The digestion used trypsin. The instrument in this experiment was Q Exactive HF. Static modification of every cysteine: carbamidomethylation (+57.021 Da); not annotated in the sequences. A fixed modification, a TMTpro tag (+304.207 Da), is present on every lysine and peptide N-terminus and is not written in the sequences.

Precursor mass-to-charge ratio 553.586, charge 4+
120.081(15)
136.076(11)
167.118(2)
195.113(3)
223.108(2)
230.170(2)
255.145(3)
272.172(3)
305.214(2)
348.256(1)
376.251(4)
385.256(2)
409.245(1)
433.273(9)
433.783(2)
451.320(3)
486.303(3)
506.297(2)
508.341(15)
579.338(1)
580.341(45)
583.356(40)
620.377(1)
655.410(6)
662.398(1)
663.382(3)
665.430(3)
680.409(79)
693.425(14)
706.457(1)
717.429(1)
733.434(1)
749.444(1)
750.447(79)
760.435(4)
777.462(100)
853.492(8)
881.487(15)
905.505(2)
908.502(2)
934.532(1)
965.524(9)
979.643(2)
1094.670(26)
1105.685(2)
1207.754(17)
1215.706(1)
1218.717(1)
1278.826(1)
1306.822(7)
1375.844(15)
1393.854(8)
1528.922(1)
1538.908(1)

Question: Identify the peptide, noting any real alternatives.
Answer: EKLDLVSYFGK, probability 0.99

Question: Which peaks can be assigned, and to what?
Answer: 451.320 = y1+ +K | 508.341 = y2+ +G | 655.410 = y3+ +F | 905.505 = y5+ +SY | 433.783 = b2++ +EK | 979.643 = b3+ +L | 1094.670 = b4+ +D | 1207.754 = b5+ +L | 1306.822 = b6+ +V | 1393.854 = b7+ +S | 1375.844 = b7-H2O+ | 1538.908 = b8-H2O+ | 1278.826 = a6+ | 120.081 = F immonium | 136.076 = Y immonium | 305.214 = intact tag

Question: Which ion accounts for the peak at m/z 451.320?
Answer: mz=451.320; ion=y1+; description=the last residue (K), charge 1+

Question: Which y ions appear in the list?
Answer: y1, y2, y3 and y5.

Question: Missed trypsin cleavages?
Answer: Missed cleavage count: 1; located after K2.

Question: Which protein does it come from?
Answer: 2',3'-cyclic-nucleotide 3'-phosphodiesterase (Cnp, P13233), residues 233 to 243.